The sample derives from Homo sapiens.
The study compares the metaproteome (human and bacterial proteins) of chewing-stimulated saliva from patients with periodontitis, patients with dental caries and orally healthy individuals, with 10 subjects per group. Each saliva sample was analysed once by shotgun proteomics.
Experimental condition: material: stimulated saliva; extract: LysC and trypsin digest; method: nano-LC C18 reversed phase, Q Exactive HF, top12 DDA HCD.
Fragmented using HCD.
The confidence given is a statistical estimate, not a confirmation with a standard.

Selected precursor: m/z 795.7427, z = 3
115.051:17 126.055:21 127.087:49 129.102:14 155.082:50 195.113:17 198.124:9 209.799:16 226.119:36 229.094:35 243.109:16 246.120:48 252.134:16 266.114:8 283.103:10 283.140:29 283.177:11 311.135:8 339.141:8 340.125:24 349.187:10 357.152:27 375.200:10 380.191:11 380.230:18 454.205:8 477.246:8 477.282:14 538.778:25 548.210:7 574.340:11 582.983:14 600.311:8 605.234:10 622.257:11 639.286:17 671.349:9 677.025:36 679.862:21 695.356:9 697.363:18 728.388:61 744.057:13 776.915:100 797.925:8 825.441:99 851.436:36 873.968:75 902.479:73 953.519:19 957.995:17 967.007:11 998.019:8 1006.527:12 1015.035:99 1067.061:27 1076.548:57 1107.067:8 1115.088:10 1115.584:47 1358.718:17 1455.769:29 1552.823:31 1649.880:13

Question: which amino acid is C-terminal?
Lysine, written K.

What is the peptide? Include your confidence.
GGNQPQGPPPPPGKPQGPPPQGGNK
Reliability: 0.99

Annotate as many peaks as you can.
375.200: y4
252.134: y5^2
600.311: y6
697.363: y7
349.187: y7^2
851.436: y9
1076.548: y11
538.778: y11^2
1358.718: y14
679.862: y14^2
1455.769: y15
728.388: y15^2
1552.823: y16
776.915: y16^2
1649.880: y17
825.441: y17^2
873.968: y18^2
902.479: y19^2
1015.035: y21^2
115.051: b2
229.094: b3
357.152: b4
454.205: b5
639.286: b7
129.102: y1-H2O
671.349: y14-NH3^2
957.995: y20-NH3^2
1006.527: y21-NH3^2
339.141: b4-H2O
340.125: b4-NH3
622.257: b7-NH3
695.356: b15-NH3^2
127.087: internal-GP-CO
155.082: internal-GP
195.113: internal-PP
198.124: internal-QP-CO
226.119: internal-QP
243.109: internal-NQ
283.140: internal-PQG
283.177: internal-PGK
380.191: internal-PQGP
380.230: internal-PPGK
477.246: internal-PQGPP
477.282: internal-PPPGK

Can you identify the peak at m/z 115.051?
Peak at m/z 115.051, assigned b2: the first 2 residues (GG), charge 1+.

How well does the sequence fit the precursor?
The error is +3.2 ppm, given a calculated m/z of 795.7401.

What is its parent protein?
Basic salivary proline-rich protein 2 (PRB2, P02812), residues 64 to 88 (other genes whose proteins hold it: 1).

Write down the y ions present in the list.
y4, y5, y6, y7, y9, y11, y14, y15, y16, y17, y18, y19 and y21.